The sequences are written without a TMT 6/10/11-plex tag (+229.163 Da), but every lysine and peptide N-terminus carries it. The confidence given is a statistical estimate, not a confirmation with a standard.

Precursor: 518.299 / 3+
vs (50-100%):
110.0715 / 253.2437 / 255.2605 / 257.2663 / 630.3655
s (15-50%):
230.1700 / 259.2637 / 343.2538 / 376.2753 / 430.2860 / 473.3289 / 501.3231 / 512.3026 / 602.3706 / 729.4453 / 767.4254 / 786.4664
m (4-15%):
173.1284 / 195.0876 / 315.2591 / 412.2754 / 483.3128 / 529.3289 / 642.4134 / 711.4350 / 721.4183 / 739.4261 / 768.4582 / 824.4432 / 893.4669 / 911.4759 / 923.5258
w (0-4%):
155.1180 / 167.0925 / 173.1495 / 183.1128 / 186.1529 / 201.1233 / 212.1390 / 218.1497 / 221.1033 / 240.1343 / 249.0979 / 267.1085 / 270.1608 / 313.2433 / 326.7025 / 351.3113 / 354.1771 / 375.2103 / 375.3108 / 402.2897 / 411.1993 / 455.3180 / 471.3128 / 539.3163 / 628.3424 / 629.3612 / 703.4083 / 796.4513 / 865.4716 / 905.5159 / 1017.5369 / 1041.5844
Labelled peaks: y1 376.28; y2 529.33; y3 642.41; y4 729.45; y5 786.47; y6 923.53; b1 343.25; b2 430.29; b3 501.32; b4 630.37; b5 767.43; b6 824.44; b7 911.48; y4-H2O 711.44; y5-H2O 768.46; y6-H2O 905.52; b2-H2O 412.28; b3-H2O 483.31; b5-H2O++ 375.21; b7-H2O 893.47; a1 315.26; a2 402.29; a3 473.33; a4 602.37; a5 739.43; a6 796.45; internal-HG-CO 167.09; internal-SL-CO 173.13; internal-SL-H2O 183.11; internal-HG 195.09; internal-SL 201.12; internal-EH-H2O 249.10; internal-EH 267.11; internal-SLH[Oxidation] 354.18; internal-GSLH[Oxidation] 411.20; immonium H 110.07; tag ion 230.17
Candidates:
#1 LSAEHGSLH[Oxidation]K: highly likely, 90%
Formula: C62[13C]8H115N17[15N]2O20
Theoretical neutral mass: 1551.8775 Da
Explained intensity: 69%
Bonds covered: 9 of 9
Precursor neutral mass: 1551.875 Da
Residues the ladder does not order: none

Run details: Taxonomy: Lathyrus oleraceus subsp. oleraceus. Experimental condition: material: seed protein isolate. The protein sample was treated with trypsin for digestion. The spectra were recorded on Q Exactive.